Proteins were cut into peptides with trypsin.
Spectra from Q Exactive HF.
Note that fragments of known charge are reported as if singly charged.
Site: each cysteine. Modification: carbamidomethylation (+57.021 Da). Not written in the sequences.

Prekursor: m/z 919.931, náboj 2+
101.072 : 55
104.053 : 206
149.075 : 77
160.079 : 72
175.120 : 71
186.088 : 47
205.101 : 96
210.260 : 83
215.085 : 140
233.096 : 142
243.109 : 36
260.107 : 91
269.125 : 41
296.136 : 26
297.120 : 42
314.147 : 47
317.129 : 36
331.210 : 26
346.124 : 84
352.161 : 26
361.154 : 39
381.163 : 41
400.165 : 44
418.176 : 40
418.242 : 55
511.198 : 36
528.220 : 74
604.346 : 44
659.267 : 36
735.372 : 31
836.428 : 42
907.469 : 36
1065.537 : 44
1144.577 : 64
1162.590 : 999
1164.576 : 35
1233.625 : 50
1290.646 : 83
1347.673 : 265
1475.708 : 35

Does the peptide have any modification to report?
No modifications to list.

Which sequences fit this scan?
MTMQGGAPGTATMSVSGVR
Conf.: 0.99
Alternatives: -

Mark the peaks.
- imm. Q, 101.072
- imm. M, 104.053
- y1, 175.120
- internal QG, 186.088
- a2, 205.101
- b2-H2O, 215.085
- b2, 233.096
- internal QGG, 243.109
- internal MQ, 260.107
- internal QGGA, 314.147
- internal MQG, 317.129
- y3, 331.210
- b3-H2O, 346.124
- internal TMQ, 361.154
- internal TMQG, 418.176
- y4, 418.242
- y6, 604.346
- b7-H2O, 659.267
- y7, 735.372
- y8, 836.428
- y9, 907.469
- y11, 1065.537
- y12-H2O, 1144.577
- y12, 1162.590
- y13, 1233.625
- y14, 1290.646
- y15, 1347.673